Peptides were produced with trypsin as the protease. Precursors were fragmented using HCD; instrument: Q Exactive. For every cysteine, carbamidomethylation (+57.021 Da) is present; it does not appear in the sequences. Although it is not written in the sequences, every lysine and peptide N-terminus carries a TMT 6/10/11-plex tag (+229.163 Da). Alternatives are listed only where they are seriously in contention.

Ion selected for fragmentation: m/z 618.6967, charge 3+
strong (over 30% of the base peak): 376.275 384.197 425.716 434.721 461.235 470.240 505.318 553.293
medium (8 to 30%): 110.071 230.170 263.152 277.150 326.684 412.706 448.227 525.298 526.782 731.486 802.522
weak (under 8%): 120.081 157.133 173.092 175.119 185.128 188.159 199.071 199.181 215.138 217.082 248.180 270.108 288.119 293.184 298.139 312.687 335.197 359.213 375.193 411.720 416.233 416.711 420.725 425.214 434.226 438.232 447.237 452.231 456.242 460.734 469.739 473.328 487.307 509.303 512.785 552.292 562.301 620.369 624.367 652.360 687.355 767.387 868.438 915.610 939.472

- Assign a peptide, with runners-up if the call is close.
  1) EGHVDTALALLEK, 99%

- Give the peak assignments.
  Imm-H: 110.071
AL-CO internal: 157.133
TA internal: 173.092
AL internal: 185.128
DT-H2O internal: 199.071
DT internal: 217.082
whole tag: 230.170
DTA-H2O internal: 270.108
b3 2+: 277.150
DTA internal: 288.119
b4 2+: 326.684
b1: 359.213
b5-H2O 2+: 375.193
y1: 376.275
b5 2+: 384.197
b2: 416.233
b6-H2O 2+: 425.716
b6 2+: 434.721
b7-H2O 2+: 461.235
b7 2+: 470.240
y2-H2O: 487.307
y2: 505.318
a3: 525.298
b8 2+: 526.782
b3: 553.293
b9 2+: 562.301
a4: 624.367
b4: 652.360
y4: 731.486
b5: 767.387
y5: 802.522
b6: 868.438
y6: 915.610
b7: 939.472

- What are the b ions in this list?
  b1, b2, b3, b4, b5, b6, b7, b8 and b9.

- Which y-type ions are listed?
  y1, y2, y4, y5 and y6.